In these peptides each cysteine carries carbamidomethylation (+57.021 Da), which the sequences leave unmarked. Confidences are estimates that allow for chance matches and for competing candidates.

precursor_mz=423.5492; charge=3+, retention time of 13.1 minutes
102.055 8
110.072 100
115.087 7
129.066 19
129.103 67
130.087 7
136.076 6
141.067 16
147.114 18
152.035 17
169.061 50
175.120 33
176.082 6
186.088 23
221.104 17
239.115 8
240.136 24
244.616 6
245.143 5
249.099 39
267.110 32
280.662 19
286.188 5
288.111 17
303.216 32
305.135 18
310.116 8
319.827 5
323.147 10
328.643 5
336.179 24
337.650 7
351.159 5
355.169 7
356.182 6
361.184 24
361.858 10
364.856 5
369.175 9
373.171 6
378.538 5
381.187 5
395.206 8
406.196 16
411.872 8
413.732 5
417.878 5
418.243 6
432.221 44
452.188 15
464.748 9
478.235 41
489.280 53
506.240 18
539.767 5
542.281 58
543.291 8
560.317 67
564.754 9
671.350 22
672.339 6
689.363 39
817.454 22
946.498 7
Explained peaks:
y(1) +K 147.114
y(2) +R 303.216
y(3) +D 418.243
y(4) +A 489.280
y(4)^2 245.143
y(5) +A 560.317
y(5)^2 280.662
y(6) +E 689.363
y(7) +K 817.454
y(8) +E 946.498
y(9)^2 +H 542.281
y(9)^3 361.858
b(2) +GQ 186.088
b(3) +H 323.147
b(4) +E 452.188
b(6)^2 +KE 355.169
y(1)-H2O 129.103
y(1)-NH3 130.087
y(2)-NH3 286.188
y(5)-NH3 543.291
y(6)-H2O 671.350
y(6)-NH3 672.339
y(6)-H2O^2 336.179
y(8)-H2O^2 464.748
b(2)-NH3 169.061
b(3)-H2O 305.135
precursor-NH3^3 417.878
internal HE-CO 239.115
internal HE-H2O 249.099
internal HE 267.110
internal HEK 395.206
immonium E 102.055
immonium H 110.072
Sequence: GQHEKEAADRK
P(correct): 0.90
Runners-up: n/a
Modifications: none; Error: -0.9 ppm; Explained intensity: 67%; Bonds covered: 9 of 10; Protein match: PC4 and SFRS1-interacting protein (PSIP1, O75475); Species: Homo sapiens; Observed mass: 1267.626 Da; Residues whose order the peaks leave open: G1-Q2

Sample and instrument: Sample: Homo sapiens. Cleaved with trypsin. Spectra were acquired by HCD fragmentation.